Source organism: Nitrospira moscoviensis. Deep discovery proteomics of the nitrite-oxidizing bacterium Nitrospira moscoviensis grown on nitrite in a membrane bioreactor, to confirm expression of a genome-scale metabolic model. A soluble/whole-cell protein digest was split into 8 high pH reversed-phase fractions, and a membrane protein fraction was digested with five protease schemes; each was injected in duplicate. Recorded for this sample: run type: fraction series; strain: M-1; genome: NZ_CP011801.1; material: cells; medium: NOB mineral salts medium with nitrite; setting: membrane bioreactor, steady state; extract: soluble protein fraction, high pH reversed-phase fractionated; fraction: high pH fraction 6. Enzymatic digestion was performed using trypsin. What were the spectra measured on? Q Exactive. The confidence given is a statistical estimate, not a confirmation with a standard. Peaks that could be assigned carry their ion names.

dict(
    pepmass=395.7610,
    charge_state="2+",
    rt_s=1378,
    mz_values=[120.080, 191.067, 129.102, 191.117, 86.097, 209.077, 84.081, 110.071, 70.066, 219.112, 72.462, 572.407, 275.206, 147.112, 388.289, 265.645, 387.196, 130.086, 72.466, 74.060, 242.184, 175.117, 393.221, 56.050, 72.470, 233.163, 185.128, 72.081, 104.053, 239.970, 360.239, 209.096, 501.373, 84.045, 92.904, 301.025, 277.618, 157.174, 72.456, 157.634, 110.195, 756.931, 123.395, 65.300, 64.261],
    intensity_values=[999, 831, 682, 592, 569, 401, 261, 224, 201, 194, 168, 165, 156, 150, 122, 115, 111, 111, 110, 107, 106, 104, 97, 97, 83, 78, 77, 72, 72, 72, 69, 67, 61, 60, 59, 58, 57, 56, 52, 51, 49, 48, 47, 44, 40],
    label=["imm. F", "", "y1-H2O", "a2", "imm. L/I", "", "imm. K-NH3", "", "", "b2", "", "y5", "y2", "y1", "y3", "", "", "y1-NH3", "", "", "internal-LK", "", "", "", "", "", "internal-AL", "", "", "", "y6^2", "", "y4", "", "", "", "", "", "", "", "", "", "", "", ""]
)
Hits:
  AFALLKK - firm, 99%
Mods: none | Chemical formula: C39H67N9O8 | Calculated monoisotopic mass: 789.5113 Da | Bond coverage: 6 of 6 | Source protein: Putative Peptidase M20 (NITMOv2_4593, A0A0K2GJ51) | Protein's organism: Nitrospira moscoviensis | Measured neutral mass: 789.507 Da | Order not shown by the fragments: none